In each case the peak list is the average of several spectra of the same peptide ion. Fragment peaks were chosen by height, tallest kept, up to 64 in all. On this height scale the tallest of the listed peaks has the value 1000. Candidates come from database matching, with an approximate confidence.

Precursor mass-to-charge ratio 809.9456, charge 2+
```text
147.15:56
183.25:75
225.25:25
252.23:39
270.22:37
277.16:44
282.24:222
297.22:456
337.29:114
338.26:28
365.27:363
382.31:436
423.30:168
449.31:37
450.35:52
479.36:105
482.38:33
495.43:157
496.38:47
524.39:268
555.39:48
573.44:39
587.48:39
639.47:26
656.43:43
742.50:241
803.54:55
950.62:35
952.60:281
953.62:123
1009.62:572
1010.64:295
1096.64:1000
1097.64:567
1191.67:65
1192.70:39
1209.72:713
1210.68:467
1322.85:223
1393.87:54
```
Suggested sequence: AGPALLSGPIFATFEK, probability 0.99
Modified residues: none
Theoretical neutral mass: 1617.8766 Da
Intensity explained: 80%
Order not shown by the fragments: A1-P3, P9-I10, F11-A12, F14-E15
Fragment ions: y10 = 1096.64, y11 = 1209.72, y9 = 1009.62, y10 M+1 = 1097.64, y11 M+1 = 1210.68, b4 = 297.22, a5 = 382.31, y9 M+1 = 1010.64, y8 = 952.60, y4 = 524.39, y6 = 742.50, y12 = 1322.85, y3 = 423.30, a6 = 495.43, y8 M+1 = 953.62, y11-H2O = 1191.67, y1 = 147.15, y13 = 1393.87, a8 = 639.47

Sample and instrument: Organism(s): Zea mays. Peptide fragmentation: HCD. Fragment masses are of low resolution, good to about 0.5 m/z.